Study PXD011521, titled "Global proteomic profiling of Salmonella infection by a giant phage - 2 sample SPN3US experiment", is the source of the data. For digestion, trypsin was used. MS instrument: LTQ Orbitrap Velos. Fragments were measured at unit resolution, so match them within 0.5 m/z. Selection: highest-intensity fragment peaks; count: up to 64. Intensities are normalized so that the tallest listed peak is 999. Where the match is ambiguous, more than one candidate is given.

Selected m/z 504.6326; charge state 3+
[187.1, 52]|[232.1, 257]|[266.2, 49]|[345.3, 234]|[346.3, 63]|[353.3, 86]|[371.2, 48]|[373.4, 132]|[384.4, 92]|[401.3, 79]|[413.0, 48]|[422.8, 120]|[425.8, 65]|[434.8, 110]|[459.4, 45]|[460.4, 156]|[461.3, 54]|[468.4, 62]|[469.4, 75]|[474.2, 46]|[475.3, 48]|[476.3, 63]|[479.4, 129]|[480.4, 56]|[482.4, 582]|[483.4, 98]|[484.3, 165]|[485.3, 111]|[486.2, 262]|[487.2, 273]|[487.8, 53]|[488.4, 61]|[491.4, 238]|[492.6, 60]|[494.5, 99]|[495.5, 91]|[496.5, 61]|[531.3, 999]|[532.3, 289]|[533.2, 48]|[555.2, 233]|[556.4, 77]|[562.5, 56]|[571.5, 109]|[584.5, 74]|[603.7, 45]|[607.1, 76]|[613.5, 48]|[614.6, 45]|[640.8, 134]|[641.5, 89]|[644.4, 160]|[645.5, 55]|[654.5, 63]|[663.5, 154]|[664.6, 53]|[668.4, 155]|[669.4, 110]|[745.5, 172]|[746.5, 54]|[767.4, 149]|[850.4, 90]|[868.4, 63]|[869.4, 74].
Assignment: ADLALALVTLWLGR
Assignment confidence: firm, 99%
Modified residues: none
Formula: C71H118N18O18
Bonds covered: 11 of 13
Explained peaks:
[187.1, 52] b2|[232.1, 257] y2|[266.2, 49] none|[345.3, 234] y3|[346.3, 63] none|[353.3, 86] b4-18|[371.2, 48] b4|[373.4, 132] y6(2+)|[384.4, 92] b8(2+)|[401.3, 79] none|[413.0, 48] none|[422.8, 120] y7(2+)|[425.8, 65] b9-18(2+)|[434.8, 110] b9(2+)|[459.4, 45] none|[460.4, 156] none|[461.3, 54] none|[468.4, 62] none|[469.4, 75] none|[474.2, 46] none|[475.3, 48] none|[476.3, 63] none|[479.4, 129] y8(2+)|[480.4, 56] none|[482.4, 582] b10-18(2+)|[483.4, 98] none|[484.3, 165] b5|[485.3, 111] none|[486.2, 262] none|[487.2, 273] none|[487.8, 53] none|[488.4, 61] none|[491.4, 238] b10(2+)|[492.6, 60] none|[494.5, 99] none|[495.5, 91] none|[496.5, 61] none|[531.3, 999] y4|[532.3, 289] y4 13C|[533.2, 48] none|[555.2, 233] b6|[556.4, 77] none|[562.5, 56] none|[571.5, 109] y10(2+)|[584.5, 74] b11(2+)|[603.7, 45] none|[607.1, 76] y11(2+)|[613.5, 48] none|[614.6, 45] none|[640.8, 134] b12(2+)|[641.5, 89] none|[644.4, 160] y5|[645.5, 55] y5 13C|[654.5, 63] none|[663.5, 154] y12(2+)|[664.6, 53] none|[668.4, 155] b7|[669.4, 110] none|[745.5, 172] y6|[746.5, 54] y6 13C|[767.4, 149] b8|[850.4, 90] none|[868.4, 63] none|[869.4, 74] none.